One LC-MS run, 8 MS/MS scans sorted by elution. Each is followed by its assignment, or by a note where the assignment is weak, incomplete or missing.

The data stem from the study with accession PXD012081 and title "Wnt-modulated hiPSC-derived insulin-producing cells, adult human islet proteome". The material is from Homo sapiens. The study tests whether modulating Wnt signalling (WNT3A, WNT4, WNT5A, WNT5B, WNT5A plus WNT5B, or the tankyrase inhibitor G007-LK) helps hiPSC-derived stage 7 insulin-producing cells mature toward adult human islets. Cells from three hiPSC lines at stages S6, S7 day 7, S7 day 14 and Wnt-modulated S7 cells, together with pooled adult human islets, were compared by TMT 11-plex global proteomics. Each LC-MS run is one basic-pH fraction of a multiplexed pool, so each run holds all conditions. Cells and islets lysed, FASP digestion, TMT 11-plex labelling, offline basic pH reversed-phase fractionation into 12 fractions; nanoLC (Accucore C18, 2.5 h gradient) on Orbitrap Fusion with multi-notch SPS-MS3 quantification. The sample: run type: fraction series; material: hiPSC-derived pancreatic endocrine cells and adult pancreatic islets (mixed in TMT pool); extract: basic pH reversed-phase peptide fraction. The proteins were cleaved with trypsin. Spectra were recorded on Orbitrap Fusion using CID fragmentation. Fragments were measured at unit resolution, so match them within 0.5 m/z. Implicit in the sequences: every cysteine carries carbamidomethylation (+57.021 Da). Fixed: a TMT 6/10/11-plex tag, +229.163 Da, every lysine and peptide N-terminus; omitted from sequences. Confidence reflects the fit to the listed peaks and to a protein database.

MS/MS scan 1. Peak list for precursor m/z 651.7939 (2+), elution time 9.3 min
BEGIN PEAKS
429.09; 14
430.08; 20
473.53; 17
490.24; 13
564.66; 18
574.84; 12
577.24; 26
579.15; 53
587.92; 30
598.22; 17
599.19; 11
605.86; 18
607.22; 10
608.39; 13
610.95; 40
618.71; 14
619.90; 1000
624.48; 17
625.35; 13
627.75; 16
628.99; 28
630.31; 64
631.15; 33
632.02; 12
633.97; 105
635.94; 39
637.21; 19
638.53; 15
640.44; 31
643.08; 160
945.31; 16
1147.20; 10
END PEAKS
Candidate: SSCCM(+15.99)GLSR 90%
Theoretical neutral mass: 1301.5729 Da; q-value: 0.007; Taxon: Homo sapiens; Precursor neutral mass: 1301.573 Da; Order not shown by the fragments: S1-C4, M5-R9
Matched peaks: y5 at 579.15 | precursor-H2O²⁺ at 643.08

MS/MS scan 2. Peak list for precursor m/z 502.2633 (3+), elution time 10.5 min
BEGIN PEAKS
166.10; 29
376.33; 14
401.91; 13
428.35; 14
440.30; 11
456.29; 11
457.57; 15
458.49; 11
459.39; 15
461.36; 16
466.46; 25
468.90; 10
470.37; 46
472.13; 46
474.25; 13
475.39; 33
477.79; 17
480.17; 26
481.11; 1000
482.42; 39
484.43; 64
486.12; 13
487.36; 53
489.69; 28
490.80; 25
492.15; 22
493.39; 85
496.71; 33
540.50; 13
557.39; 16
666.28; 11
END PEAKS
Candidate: M(+15.99)DNITQPERR 90%
Theoretical neutral mass: 1503.7667 Da; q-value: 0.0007; Taxon: Homo sapiens; Precursor neutral mass: 1503.768 Da; Order not shown by the fragments: M1-D2, N3-E8
Matched peaks: y2²⁺ at 166.10 | b2 at 492.15

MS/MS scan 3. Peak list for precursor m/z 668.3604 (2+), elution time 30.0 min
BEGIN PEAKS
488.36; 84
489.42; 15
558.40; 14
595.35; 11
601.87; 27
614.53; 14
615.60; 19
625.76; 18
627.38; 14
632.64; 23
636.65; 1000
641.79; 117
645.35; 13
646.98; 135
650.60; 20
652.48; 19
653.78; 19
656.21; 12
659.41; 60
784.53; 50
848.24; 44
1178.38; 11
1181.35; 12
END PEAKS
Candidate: EQVM(+15.99)DTLVR 90%
Theoretical neutral mass: 1334.7067 Da; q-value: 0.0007; Taxon: Homo sapiens; Precursor neutral mass: 1334.706 Da; Order not shown by the fragments: E1-D5, T6-R9
Matched peaks: y4 at 488.36 | y4 13C at 489.42 | precursor-H2O²⁺ at 659.41 | b5 at 848.24

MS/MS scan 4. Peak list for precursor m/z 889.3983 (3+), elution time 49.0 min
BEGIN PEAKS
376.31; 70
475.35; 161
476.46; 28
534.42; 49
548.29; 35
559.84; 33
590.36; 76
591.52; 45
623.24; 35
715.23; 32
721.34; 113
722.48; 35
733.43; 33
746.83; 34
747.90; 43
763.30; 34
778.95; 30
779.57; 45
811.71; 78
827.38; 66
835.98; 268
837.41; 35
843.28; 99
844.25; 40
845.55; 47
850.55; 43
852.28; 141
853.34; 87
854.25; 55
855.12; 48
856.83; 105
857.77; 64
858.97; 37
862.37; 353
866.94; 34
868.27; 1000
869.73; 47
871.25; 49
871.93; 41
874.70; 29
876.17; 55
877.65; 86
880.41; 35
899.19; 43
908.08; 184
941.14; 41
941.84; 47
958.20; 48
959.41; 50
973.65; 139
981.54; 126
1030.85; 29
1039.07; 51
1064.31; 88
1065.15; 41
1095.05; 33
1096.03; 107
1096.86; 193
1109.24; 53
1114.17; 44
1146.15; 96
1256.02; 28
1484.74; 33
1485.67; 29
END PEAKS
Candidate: TYEGM(+15.99)MHSSCQQEMMDVK 75%; else TYEGMM(+15.99)HSSCQQEMMDVK 25%
Taxon: Homo sapiens; Precursor neutral mass: 2665.173 Da
Matched peaks (best match): y1 at 376.31 | y2 at 475.35 | y2 13C at 476.46 | b7²⁺ at 548.29 | y3 at 590.36 | b3 at 623.24 | b10²⁺ at 715.23 | y4 at 721.34 | y4 13C at 722.48 | b5 at 827.38 | b12²⁺ at 843.28 | y5 at 852.28 | y5 13C at 853.34 | b13²⁺ at 908.08 | b14²⁺ at 973.65 | y6 at 981.54 | b15²⁺ at 1039.07 | b16²⁺ at 1096.86 | b17²⁺ at 1146.15 | y10 at 1484.74 | y10 13C at 1485.67

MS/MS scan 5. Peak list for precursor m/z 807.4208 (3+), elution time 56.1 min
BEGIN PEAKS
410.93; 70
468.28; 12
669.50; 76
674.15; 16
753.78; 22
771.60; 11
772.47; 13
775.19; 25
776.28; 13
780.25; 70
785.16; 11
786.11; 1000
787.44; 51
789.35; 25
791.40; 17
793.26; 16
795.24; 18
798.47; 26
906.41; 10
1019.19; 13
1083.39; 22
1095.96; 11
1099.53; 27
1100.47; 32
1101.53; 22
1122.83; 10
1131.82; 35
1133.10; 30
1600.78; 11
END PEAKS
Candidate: SVEEFM(+15.99)DSSVEDSKK 90%
Theoretical neutral mass: 2419.2397 Da; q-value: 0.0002; Taxon: Homo sapiens; Precursor neutral mass: 2419.241 Da; Order not shown by the fragments: S1-D7, S8-D12, S13-K15
Matched peaks: y3²⁺ at 410.93 | y8²⁺ at 669.50 | b7 at 1083.39 | b12 at 1600.78

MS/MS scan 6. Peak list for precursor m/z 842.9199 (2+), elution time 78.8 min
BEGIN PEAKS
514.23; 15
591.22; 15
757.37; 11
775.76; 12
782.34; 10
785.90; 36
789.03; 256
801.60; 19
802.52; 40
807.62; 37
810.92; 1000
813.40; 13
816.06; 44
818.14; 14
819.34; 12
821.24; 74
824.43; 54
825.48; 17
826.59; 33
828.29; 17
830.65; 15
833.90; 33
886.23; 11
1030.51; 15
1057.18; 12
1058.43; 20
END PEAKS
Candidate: SCNPNLM(+15.99)SFITR 60%
Precursor neutral mass: 1683.825 Da
Matched peaks: b5 at 802.52 | precursor-H2O²⁺ at 833.90

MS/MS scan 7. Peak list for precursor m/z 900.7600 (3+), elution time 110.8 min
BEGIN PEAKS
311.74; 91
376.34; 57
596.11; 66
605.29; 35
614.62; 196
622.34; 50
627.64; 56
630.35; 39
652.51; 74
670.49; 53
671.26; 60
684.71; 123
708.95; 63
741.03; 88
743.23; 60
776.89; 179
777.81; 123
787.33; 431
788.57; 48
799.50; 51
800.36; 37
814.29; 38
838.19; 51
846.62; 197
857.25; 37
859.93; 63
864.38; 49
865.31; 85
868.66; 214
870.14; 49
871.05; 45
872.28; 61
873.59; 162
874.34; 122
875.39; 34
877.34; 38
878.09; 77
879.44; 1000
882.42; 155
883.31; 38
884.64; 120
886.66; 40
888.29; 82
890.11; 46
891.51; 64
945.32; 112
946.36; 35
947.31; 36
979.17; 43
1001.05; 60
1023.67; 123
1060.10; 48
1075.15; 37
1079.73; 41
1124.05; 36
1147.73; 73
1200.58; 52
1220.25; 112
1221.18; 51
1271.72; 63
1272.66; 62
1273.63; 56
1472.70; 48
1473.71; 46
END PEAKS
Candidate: FRECNM(+15.99)GNLICDAMINNNLR 90%
Theoretical neutral mass: 2699.2603 Da; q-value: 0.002; Taxon: Homo sapiens; Precursor neutral mass: 2699.258 Da; Order not shown by the fragments: F1-N8, C11-D12, A13-M14, N16-R20
Matched peaks: b8²⁺ at 627.64 | y5 at 630.35 | b9²⁺ at 684.71 | b10²⁺ at 741.03 | y6 at 743.23 | y8 at 945.32 | y8 13C at 946.36 | y10 at 1220.25 | y10 13C at 1221.18

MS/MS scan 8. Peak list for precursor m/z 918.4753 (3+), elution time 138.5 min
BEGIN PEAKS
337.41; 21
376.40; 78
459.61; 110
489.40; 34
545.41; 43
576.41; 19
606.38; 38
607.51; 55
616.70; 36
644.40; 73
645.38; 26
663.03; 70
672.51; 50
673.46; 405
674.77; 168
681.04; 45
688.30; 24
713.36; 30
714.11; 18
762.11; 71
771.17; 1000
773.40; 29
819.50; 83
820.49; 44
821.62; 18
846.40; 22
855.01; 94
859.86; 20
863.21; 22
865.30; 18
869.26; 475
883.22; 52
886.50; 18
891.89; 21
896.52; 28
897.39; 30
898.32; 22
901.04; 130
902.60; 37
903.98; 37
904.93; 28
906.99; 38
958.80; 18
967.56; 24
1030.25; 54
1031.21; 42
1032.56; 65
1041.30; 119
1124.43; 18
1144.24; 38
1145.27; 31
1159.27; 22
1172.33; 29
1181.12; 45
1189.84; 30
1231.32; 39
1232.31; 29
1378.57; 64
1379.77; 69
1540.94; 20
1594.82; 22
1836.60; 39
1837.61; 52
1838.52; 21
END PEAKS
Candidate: ESVVQEENSFSENQPFPSLK 99%
Theoretical neutral mass: 2752.3961 Da; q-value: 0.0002; Taxon: Homo sapiens; Precursor neutral mass: 2752.404 Da; Order not shown by the fragments: E1-V3, Q5-S9, S11-E12
Matched peaks: y4²⁺ at 337.41 | y1 at 376.40 | y6²⁺ at 459.61 | y2 at 489.40 | b3 at 545.41 | y3 at 576.41 | b4 at 644.40 | b4 13C at 645.38 | y4 at 673.46 | y10²⁺ at 688.30 | y11²⁺ at 762.11 | b13²⁺ at 855.01 | b15²⁺ at 967.56 | b16²⁺ at 1041.30 | b10 at 1378.57 | b12 at 1594.82